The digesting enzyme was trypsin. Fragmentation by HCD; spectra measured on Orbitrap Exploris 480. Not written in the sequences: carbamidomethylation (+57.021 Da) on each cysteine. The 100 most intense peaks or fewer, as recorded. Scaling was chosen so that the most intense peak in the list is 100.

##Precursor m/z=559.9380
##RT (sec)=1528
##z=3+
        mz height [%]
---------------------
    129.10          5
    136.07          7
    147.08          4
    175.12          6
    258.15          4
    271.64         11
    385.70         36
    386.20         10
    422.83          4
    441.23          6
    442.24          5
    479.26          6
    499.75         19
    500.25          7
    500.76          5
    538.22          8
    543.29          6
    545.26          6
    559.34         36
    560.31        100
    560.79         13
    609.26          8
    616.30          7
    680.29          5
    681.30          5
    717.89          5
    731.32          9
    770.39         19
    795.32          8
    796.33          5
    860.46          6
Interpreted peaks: 175.12 (y1 +R), 538.22 (y4 +SEM(ox)), 609.26 (y5 +A), 795.32 (y7 +DA), 441.23 (b3 +RFH), 271.64 (b4^2 +T), 770.39 (b6 +LD), 385.70 (b6^2), 499.75 (b8^2 +ID), 258.15 (y2-CH4SO), 545.26 (y5-CH4SO), 616.30 (y6-CH4SO), 731.32 (y7-CH4SO), 386.20 (b6^2 isotope), 500.25 (b8^2 isotope), 500.76 (b8^2 2nd isotope), 796.33 (y7 isotope)
Candidate: RFHTLDIDAASEM(ox)R, probability 99%
Modifications: oxidation on M13
Formula: C70H112N22O24S
Theoretical neutral mass: 1676.7941 Da
Precursor mass error: -1.1 ppm
Bonds covered: 8 of 13
Order not shown by the fragments: R1-H3, L5-D6, S11-M13